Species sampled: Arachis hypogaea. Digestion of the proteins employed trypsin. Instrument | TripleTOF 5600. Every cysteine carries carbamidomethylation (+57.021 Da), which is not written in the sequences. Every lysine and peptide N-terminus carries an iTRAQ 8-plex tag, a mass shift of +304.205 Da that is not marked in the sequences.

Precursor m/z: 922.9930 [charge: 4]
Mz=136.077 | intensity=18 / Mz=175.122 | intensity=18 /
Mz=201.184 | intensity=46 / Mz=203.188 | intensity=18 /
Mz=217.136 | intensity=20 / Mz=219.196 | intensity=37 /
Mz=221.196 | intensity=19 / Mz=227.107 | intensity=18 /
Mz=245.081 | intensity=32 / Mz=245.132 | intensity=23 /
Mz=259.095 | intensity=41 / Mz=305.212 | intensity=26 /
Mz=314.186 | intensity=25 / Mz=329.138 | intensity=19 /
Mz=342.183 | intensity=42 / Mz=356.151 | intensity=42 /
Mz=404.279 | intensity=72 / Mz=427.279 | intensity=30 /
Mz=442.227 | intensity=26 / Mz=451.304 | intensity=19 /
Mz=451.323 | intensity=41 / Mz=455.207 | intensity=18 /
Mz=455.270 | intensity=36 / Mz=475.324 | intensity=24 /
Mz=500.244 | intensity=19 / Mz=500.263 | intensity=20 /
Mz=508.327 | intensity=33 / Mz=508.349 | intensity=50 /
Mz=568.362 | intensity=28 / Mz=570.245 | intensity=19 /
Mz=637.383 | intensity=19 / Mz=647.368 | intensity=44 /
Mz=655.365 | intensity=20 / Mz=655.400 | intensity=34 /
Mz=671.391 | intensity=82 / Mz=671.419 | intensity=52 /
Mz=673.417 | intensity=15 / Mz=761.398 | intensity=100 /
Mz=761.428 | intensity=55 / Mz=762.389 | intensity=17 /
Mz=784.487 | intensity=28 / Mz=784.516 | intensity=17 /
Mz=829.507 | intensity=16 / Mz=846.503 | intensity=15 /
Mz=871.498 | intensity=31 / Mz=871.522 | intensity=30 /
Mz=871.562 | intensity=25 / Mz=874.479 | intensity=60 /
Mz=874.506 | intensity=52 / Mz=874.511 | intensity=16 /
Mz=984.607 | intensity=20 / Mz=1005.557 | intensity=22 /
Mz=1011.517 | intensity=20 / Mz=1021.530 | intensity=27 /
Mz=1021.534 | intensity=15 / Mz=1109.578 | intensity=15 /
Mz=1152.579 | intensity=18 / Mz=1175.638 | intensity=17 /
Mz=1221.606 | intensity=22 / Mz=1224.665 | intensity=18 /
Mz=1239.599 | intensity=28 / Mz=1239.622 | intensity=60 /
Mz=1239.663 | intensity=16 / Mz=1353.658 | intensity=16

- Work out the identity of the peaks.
  451.323 is y1+, 508.349 is y2+, 671.391 is y3+, 784.487 is y4+, 871.522 is y5+, 984.607 is y6+, 404.279 is b1+, 475.324 is b2+, 647.368 is b4+, 761.398 is b5+, 874.506 is b6+, 1021.530 is b7+, 1152.579 is b8+, 1239.599 is b9+, 1221.606 is b9-H2O+, 846.503 is a6+, 342.183 is internal PPF, 455.270 is internal PPFI, 570.245 is internal PEEVD, 136.077 is immonium Y, 305.212 is whole tag

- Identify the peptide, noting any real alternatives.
  * VAGDNIM[Oxidation]MSPPFIISPEEVDELISIYGK - 0.95

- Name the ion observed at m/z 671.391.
  The signal at m/z 671.391 corresponds to y3+, namely the last 3 residues (YGK), charge 1+.

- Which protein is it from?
  Uncharacterized protein (Ahy_B03g067675, A0A445A7Q0), residues 571 to 598; the same sequence is also encoded elsewhere (other genes: 1).

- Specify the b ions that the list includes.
  b1, b2, b4, b5, b6, b7, b8 and b9.

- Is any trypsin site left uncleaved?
  None present.